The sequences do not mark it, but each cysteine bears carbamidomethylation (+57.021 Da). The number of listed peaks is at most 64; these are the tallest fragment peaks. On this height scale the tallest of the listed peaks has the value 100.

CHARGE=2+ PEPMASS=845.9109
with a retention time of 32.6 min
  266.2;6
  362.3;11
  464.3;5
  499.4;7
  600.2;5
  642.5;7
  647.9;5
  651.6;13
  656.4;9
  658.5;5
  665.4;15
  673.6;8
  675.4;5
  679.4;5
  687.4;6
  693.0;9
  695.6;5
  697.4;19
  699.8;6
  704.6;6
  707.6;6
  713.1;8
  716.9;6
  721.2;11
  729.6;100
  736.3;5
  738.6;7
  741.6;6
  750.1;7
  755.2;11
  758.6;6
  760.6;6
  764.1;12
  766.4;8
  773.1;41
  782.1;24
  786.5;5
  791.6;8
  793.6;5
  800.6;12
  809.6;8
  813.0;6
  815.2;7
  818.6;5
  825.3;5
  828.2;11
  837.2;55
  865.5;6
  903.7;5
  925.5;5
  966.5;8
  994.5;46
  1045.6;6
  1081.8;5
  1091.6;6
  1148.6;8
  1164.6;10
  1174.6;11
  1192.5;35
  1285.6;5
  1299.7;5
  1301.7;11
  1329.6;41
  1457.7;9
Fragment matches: y_3 +KSK = 362.3 | y_4 +H = 499.4 | y_6 +PT = 697.4 | y_8 +VE = 925.5 | y_9 +R = 1081.8 | y_11 +FA = 1299.7 | b_6 = 766.4 | b_7 +V = 865.5 | b_8 +E = 994.5 | b_9 +P = 1091.6 | b_10 +T = 1192.5 | b_11 +H = 1329.6 | b_11 2+ = 665.4 | b_12 +K = 1457.7 | b_12 2+ = 729.6 | b_13 2+ +S = 773.1 | y_6-H2O = 679.4 | b_10-H2O = 1174.6 | a_8 = 966.5 | a_10 = 1164.6 | a_11 = 1301.7 | precursor-H2O 2+ = 837.2
Peptide: ACCFARVEPTHKSK (prob. 0.99)
Elemental formula: C71H115N23O21S2
Theoretical neutral mass: 1689.8079 Da
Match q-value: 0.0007
Protein's organism: Pogona vitticeps
Observed mass: 1689.807 Da
Residues the ladder does not order: A1-C3, F4-A5

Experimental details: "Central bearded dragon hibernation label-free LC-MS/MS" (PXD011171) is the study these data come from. In terms of species, the sample is from Pogona vitticeps. The enzyme used for digestion was trypsin. MS/MS acquired on Orbitrap Fusion Lumos. Expect fragment mass errors of up to 0.5 m/z.